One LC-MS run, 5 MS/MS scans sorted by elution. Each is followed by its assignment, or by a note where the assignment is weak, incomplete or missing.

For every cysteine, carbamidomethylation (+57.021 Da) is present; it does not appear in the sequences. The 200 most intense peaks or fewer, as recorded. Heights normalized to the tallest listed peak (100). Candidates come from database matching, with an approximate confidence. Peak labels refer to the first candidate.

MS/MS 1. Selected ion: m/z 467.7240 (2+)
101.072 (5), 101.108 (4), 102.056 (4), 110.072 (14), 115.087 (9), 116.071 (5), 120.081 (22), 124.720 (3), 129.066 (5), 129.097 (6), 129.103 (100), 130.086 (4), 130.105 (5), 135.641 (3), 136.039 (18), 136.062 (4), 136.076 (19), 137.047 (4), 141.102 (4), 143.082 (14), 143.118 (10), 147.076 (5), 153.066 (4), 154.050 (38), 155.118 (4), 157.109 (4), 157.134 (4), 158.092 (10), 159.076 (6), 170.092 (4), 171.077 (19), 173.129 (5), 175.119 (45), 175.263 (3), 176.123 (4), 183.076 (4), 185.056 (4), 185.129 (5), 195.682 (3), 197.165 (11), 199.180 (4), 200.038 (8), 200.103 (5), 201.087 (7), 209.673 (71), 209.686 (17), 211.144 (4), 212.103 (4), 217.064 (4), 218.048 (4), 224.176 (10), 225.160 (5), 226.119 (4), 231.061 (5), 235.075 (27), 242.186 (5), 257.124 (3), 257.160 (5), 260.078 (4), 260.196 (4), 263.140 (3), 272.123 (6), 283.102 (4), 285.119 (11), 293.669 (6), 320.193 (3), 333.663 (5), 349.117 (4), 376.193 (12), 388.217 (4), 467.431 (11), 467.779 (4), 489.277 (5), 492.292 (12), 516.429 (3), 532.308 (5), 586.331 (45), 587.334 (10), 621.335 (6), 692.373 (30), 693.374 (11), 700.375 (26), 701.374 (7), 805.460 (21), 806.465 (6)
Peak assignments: 175.12 = y1; 376.19 = y3; 489.28 = y4; 586.33 = y5; 293.67 = y5²⁺; 700.38 = y6; 235.08 = b2; 349.12 = b3; 157.11 = y1-H2O; 158.09 = y1-NH3; 171.08 = b2-CH4SO; 217.06 = b2-H2O; 285.12 = b3-CH4SO; 176.12 = y1+i; 587.33 = y5+i; 701.37 = y6+i
Sequences that fit:
1) SM[Oxidation]NPLSNR 99%
Mods: oxidation on M2; Cleavages seen: 5 of 7; Observed mass: 933.433 Da

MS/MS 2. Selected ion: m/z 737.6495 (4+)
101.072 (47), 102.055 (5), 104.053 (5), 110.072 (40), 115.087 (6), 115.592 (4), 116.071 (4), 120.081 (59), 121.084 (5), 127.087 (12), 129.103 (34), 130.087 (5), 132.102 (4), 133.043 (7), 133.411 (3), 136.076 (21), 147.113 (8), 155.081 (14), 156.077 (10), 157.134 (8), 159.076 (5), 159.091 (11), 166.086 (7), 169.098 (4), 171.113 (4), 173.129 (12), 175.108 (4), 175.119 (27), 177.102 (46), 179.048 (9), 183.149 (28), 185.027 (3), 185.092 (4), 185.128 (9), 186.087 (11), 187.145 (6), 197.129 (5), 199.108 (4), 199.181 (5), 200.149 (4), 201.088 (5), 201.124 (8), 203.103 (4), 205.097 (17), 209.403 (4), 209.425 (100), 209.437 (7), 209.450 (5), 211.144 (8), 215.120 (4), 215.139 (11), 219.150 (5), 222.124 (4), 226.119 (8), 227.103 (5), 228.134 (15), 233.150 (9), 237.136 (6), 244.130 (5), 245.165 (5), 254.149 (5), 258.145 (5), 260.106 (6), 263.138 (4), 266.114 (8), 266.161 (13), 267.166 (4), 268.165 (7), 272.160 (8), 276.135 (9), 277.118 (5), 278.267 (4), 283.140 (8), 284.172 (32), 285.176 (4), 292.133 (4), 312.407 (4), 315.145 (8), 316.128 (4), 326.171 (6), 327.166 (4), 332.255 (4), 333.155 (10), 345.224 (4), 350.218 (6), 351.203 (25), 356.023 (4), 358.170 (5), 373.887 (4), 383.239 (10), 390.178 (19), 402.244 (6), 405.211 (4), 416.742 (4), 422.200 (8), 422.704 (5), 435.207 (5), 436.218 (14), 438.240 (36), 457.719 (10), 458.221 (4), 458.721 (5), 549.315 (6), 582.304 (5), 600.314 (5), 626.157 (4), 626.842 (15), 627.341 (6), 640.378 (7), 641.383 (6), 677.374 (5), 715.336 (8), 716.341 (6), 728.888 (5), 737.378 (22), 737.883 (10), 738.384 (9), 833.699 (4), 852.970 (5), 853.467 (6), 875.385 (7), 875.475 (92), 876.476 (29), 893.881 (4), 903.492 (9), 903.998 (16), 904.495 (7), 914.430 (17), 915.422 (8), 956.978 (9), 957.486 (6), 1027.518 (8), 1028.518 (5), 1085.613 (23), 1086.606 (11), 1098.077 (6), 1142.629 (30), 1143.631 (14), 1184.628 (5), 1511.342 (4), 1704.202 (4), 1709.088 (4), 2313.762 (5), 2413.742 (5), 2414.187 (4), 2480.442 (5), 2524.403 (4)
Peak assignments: 147.11 = y1; 284.17 = y2; 383.24 = y3; 640.38 = y6; 852.97 = y16²⁺; 903.49 = y17²⁺; 201.12 = b2; 600.31 = b5; 715.34 = b6; 358.17 = b6²⁺; 422.20 = b7²⁺; 914.43 = b8; 457.72 = b8²⁺; 1027.52 = b9; 129.10 = y1-H2O; 130.09 = y1-NH3; 266.16 = y2-H2O; 582.30 = b5-H2O; 173.13 = a2; 101.07 = Q immonium; 102.06 = E immonium; 110.07 = H immonium; 267.17 = y2-H2O+i; 285.18 = y2+i; 422.70 = b7²⁺+i; 458.22 = b8²⁺+i; 458.72 = b8²⁺+2i; 641.38 = y6+i; 716.34 = b6+i; 853.47 = y16²⁺+i; 904.00 = y17²⁺+i; 904.50 = y17²⁺+2i; 1028.52 = b9+i
Sequences that fit:
1) SLRDQDQALITGVNRDEPLALSAVVHK with an M+2 precursor 65%
2) SLRDQDQALITGVN[Deamidated]RDEPLALSAVVHK with an M+1 precursor 25%
Observed mass: 2946.569 Da (M+2 peak)

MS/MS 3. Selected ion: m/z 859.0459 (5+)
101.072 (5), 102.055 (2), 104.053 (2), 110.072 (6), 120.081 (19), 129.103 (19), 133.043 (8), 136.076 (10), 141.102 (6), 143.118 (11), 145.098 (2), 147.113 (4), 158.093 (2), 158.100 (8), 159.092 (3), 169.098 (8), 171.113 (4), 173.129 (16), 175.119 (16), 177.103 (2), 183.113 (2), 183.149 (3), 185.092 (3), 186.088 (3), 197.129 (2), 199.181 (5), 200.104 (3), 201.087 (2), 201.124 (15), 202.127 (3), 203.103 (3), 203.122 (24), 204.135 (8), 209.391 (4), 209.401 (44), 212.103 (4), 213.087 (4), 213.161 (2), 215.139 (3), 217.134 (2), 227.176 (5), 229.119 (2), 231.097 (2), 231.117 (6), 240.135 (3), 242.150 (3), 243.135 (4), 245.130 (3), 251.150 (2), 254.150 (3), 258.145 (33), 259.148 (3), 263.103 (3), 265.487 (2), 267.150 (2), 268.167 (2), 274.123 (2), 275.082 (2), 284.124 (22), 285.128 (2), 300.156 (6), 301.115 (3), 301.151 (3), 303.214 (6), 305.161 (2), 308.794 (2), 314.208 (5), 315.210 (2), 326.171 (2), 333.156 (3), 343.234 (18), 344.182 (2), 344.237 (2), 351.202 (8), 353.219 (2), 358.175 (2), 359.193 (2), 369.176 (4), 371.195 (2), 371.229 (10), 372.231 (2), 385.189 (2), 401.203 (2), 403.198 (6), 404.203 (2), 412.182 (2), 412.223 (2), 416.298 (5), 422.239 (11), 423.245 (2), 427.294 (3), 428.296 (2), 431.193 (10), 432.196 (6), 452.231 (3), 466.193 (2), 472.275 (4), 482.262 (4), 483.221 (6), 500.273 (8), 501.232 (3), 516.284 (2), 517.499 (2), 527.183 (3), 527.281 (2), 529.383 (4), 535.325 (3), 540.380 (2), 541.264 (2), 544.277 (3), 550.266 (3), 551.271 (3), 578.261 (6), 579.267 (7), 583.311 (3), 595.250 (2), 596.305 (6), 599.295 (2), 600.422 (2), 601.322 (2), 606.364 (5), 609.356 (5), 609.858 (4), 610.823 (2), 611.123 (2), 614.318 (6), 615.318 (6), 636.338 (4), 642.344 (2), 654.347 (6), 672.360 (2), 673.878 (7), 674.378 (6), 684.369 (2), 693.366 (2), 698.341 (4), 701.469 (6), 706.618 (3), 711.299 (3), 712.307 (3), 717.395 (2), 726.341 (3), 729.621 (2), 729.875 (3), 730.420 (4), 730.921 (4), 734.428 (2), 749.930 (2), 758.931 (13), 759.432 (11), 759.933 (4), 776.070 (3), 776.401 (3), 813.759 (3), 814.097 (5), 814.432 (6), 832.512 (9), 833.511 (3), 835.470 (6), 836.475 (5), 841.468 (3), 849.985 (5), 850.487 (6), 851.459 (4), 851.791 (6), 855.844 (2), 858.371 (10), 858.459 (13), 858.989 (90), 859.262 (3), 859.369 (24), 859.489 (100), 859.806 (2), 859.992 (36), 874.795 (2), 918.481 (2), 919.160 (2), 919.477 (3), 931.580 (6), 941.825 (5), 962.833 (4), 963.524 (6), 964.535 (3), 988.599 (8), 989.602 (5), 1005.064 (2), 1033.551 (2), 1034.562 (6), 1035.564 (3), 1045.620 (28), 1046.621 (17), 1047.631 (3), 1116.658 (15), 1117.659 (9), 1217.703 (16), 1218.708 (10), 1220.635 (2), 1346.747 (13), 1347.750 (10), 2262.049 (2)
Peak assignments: 147.11 = y1; 204.14 = y2; 351.20 = y3; 422.24 = y4; 535.33 = y5; 268.17 = y5²⁺; 606.36 = y6; 734.43 = y7; 835.47 = y8; 963.52 = y9; 482.26 = y9²⁺; 1034.56 = y10; 654.35 = y12²⁺; 231.12 = b2; 129.10 = y1-H2O; 717.40 = y7-NH3; 203.12 = a2; 101.07 = Q immonium; 104.05 = M immonium; 110.07 = H immonium; 120.08 = F immonium; 133.04 = C(cam) immonium; 423.25 = y4+i; 836.48 = y8+i; 964.54 = y9+i; 1035.56 = y10+i
Sequences that fit:
1) MVPADFLAPVHTHNPISGGVHHQILLSNCLAQTQALAFGK with an M+1 precursor 55%
2) MVPADFLAPVHTHN[Deamidated]PISGGVHHQILLSNCLAQTQALAFGK 15%
3) MVPADFLAPVHTHNPISGGVHHQILLSN[Deamidated]CLAQTQALAFGK 15%
Observed mass: 4290.193 Da (M+1 peak)

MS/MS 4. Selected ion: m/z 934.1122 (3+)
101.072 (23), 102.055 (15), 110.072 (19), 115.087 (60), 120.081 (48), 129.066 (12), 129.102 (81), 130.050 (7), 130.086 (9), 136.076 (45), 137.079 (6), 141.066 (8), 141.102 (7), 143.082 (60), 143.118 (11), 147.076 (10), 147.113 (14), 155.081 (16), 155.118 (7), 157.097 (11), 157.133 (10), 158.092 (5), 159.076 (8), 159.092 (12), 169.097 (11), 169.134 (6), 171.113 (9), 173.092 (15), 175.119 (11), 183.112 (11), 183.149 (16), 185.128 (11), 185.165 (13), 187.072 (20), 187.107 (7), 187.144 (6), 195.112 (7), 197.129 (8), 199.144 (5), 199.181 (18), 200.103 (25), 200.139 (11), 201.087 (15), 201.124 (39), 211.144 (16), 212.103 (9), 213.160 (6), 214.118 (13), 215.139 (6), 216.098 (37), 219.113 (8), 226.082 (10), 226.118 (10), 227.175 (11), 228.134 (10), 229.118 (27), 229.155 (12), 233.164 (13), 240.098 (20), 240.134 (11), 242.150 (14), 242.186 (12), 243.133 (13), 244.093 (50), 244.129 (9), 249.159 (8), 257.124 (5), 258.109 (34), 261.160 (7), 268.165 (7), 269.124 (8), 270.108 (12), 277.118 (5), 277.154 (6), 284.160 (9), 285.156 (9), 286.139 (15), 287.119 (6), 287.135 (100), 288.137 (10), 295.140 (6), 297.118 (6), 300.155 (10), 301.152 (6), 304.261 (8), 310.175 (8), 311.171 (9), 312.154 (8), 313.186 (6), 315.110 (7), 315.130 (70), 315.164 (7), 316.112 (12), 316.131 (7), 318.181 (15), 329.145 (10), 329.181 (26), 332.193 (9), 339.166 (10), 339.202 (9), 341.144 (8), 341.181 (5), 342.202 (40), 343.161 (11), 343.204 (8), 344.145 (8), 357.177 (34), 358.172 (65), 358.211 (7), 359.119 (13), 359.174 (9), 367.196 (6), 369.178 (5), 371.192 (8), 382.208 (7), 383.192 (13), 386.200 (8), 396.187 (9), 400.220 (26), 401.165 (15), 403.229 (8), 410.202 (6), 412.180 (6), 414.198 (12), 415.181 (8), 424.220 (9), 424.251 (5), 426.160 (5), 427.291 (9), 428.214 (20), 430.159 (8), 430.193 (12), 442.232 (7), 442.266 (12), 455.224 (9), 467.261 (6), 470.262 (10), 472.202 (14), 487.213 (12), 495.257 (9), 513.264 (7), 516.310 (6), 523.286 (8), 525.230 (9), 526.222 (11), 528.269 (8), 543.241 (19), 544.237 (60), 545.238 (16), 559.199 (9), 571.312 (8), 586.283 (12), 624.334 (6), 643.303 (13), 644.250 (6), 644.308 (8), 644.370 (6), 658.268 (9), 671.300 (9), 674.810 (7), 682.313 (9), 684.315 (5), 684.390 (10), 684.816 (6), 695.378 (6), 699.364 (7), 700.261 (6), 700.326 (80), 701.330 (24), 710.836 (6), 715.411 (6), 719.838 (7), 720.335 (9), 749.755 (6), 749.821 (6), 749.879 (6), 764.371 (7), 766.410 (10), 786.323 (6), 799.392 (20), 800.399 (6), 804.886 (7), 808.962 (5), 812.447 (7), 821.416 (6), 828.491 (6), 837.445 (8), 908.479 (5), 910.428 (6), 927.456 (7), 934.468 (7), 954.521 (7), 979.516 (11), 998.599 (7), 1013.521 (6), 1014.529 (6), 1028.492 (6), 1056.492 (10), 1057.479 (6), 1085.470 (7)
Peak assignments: no assignments
Sequences that fit: no confident match
Observed mass: 2799.315 Da

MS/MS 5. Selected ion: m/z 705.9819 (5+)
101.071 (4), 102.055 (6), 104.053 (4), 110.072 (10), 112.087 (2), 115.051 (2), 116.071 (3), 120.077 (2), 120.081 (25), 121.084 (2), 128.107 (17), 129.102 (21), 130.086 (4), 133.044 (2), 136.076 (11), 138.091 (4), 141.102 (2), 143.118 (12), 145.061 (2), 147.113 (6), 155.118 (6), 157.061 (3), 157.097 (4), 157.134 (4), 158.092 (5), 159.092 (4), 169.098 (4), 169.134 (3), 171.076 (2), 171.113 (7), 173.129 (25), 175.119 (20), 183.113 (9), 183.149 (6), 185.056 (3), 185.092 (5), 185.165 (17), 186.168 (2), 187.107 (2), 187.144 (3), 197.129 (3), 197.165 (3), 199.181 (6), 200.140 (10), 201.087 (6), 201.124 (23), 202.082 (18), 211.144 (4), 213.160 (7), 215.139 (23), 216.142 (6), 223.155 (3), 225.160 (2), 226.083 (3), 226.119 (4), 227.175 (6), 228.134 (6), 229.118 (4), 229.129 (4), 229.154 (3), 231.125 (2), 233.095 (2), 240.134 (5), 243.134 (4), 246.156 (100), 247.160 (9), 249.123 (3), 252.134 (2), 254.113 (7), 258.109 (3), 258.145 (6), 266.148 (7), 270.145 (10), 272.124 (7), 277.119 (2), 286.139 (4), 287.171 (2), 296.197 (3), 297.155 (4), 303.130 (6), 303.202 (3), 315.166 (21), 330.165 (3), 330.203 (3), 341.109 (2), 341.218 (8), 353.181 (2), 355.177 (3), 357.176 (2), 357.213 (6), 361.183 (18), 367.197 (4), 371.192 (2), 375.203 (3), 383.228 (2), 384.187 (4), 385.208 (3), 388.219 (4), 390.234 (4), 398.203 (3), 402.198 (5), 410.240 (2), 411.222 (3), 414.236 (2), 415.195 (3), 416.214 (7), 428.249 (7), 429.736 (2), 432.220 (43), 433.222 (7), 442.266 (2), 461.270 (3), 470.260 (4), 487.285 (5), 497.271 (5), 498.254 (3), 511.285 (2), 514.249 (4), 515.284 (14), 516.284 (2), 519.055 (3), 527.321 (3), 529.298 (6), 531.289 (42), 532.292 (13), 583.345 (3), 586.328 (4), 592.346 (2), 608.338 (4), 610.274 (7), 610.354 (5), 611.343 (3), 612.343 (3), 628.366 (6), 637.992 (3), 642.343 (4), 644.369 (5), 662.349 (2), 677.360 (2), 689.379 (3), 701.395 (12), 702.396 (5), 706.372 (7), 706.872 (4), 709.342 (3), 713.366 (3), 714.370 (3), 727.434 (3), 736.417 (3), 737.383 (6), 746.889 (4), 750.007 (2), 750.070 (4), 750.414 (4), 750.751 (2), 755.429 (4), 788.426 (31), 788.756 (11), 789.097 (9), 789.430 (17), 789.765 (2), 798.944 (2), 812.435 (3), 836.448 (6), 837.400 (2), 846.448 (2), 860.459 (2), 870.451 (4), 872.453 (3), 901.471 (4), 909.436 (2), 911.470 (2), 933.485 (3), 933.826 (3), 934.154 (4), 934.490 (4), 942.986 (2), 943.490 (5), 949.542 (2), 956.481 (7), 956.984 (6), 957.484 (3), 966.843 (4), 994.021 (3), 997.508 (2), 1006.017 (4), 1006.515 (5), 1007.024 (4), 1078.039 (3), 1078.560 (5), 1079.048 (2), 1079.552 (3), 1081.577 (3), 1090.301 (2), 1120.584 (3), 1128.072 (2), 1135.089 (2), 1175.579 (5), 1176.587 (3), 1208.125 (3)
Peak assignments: 175.12 = y1; 246.16 = y2; 361.18 = y3; 432.22 = y4; 531.29 = y5; 266.15 = y5²⁺; 644.37 = y6; 701.40 = y7; 788.43 = y8; 1175.58 = y12; 713.37 = y14²⁺; 933.49 = y26³⁺; 201.12 = b2; 402.20 = b4; 515.28 = b5; 628.37 = b6; 727.43 = b7; 158.09 = y1-NH3; 229.13 = y2-NH3; 415.20 = y4-NH3; 183.11 = b2-H2O; 270.15 = b3-H2O; 384.19 = b4-H2O; 497.27 = b5-H2O; 498.25 = b5-NH3; 610.35 = b6-H2O; 611.34 = b6-NH3; 173.13 = a2; 487.29 = a5; 143.12 = internal IG-CO; 145.06 = internal SG; 157.10 = internal PS-CO; 169.10 = internal VS-H2O; 169.13 = internal VP-CO; 171.11 = internal IG; 185.09 = internal PS; 185.17 = internal LV-CO; 187.11 = internal VS; 197.13 = internal VP; 199.18 = internal LL-CO; 200.14 = internal NL-CO; 202.08 = internal SN; 213.16 = internal LV; 215.14 = internal IE-CO; 227.18 = internal LL; 228.13 = internal NL; 229.12 = internal EV; 240.13 = internal EK-H2O; 243.13 = internal IE; 249.12 = internal FE-CO; 254.11 = internal PSS-H2O; 258.11 = internal ADA; 258.15 = internal EK; 272.12 = internal PSS; 277.12 = internal FE; 286.14 = internal VAD; 297.16 = internal SNL-H2O; 303.13 = internal TSN; 315.17 = internal SNL; 330.17 = internal SIE; 341.22 = internal NLL; 357.18 = internal VADA; 357.21 = internal VSGL; 371.19 = internal VPSS; 385.21 = internal PSSI; 416.21 = internal TSNL; 428.25 = internal SNLL; 514.25 = internal PSSIE; 642.34 = internal PSSIEK; 102.06 = E immonium; 110.07 = H immonium; 112.09 = R-NH3 immonium; 120.08 = F immonium; 133.04 = C(cam) immonium; 121.08 = F immonium+i; 186.17 = internal LV-CO+i; 216.14 = internal IE-CO+i; 247.16 = y2+i; 433.22 = y4+i; 516.28 = b5+i; 532.29 = y5+i; 612.34 = b6-NH3+i; 702.40 = y7+i; 789.43 = y8+i; 933.83 = y26³⁺+i; 934.15 = y26³⁺+2i; 934.49 = y26³⁺+3i; 1176.59 = y12+i
Sequences that fit:
1) VTSNLLVPSSIEKIFEVDKHIGCAVSGLVADAR with an M+1 precursor 90%
Mods: only the fixed ones; Cleavages seen: 15 of 32; Observed mass: 3524.873 Da (M+1 peak)

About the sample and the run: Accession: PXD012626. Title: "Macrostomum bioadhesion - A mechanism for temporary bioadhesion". Material from Macrostomum lignano was analysed. Conditions of this sample: strain: DV1. Digestion of the proteins employed trypsin. Spectra from Q Exactive, fragmentation method HCD.